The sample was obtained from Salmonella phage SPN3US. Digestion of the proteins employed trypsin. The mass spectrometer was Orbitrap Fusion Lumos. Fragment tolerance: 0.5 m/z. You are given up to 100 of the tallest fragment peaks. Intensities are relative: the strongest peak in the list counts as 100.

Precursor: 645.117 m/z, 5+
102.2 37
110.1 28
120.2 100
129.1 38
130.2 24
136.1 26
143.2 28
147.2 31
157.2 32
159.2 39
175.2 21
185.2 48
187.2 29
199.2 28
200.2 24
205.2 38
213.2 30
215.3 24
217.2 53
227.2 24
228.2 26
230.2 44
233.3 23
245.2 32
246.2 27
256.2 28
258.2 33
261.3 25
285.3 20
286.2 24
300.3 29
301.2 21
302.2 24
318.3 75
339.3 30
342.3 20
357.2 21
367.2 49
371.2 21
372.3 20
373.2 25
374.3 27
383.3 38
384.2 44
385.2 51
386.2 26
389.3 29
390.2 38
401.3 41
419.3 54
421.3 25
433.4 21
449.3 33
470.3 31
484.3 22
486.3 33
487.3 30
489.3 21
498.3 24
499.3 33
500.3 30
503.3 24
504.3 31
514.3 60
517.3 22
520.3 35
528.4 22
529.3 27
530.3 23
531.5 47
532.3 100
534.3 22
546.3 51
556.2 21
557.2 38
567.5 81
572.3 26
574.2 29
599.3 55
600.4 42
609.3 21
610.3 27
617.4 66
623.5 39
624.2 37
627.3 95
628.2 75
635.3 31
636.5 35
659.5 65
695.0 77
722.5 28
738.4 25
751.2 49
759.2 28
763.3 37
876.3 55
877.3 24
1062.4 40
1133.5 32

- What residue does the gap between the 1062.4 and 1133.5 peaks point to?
  The gap amounts to 71.1; the matching residue is alanine (A) at residue mass 71.0.

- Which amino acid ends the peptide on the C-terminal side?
  K = lysine.

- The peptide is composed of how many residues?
  Peptide length = 28 residues.

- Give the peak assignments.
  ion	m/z
y1 +K	147.2
y3 +HV	383.3
y4 +H	520.3
y5 +D	635.3
y6 +Q	763.3
y7 +L	876.3
y8 +W	1062.4
y9 +A	1133.5
b4	449.3
b13²⁺	738.4
b3 or y5²⁺	318.3
Imm-H	110.1
Imm-W	159.2
y7 isotope	877.3

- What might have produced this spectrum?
  FGIMLTEMHGTQEETQAAIAWLQDHHVK, probability 99%